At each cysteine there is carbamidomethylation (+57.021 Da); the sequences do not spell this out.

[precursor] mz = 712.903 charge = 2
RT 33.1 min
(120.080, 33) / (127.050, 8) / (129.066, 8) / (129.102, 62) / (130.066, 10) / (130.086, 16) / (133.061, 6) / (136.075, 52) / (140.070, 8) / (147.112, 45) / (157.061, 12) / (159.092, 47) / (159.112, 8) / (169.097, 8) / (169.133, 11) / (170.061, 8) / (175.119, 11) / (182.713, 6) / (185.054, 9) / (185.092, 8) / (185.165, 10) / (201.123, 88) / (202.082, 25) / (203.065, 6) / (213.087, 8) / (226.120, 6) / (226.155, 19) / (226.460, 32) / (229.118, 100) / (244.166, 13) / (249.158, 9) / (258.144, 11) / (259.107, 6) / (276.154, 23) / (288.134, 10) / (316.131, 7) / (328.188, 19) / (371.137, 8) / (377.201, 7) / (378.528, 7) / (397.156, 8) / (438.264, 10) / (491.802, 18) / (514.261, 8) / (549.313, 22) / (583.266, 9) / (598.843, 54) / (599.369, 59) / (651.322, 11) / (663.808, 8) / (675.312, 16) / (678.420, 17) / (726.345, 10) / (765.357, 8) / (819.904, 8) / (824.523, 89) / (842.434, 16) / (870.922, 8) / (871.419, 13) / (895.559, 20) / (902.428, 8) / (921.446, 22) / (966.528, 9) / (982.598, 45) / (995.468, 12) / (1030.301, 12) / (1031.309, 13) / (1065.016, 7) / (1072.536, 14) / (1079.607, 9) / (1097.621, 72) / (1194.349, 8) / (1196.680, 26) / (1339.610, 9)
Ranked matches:
* DLVDSAPKPLLEK, 0.99
Modifications: none; Molecular formula: C64H109N15O21; Calculated mass: 1423.7922 Da; Explained intensity: 58%; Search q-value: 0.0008; Order taken from the database: D1-L2, P7-K8, P9-L11
Matched peaks:
  147.11 y1
  276.15 y2
  599.37 y5
  824.52 y7
  895.56 y8
  982.60 y9
  491.80 y9++
  1097.62 y10
  549.31 y10++
  1196.68 y11
  598.84 y11++
  229.12 b2
  328.19 b3
  129.10 y1-H2O
  130.09 y1-NH3
  258.14 y2-H2O
  1079.61 y10-H2O
  583.27 b6-H2O
  201.12 a2
  169.10 AP internal
  185.05 DS-H2O internal
  203.07 DS internal
  226.16 PK internal
  678.42 PKPLLE internal

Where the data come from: The study examines the function of DivIVA-domain proteins of Mycobacterium smegmatis, here the interaction partners of Msm5083 in lipid biogenesis. Anti-FLAG immunoprecipitates from a strain expressing 3XFLAG-tagged Msm5083 and from a control strain carrying the empty 3XFLAG vector, both grown 12 h, were compared in four biological replicates each. Sample details: organism: Mycobacterium smegmatis; material: cell lysate immunoprecipitate; treatment: anti-FLAG pull-down; time: 12 h growth. The protease here was trypsin. Fragment spectra were generated by HCD and measured on orbitrap.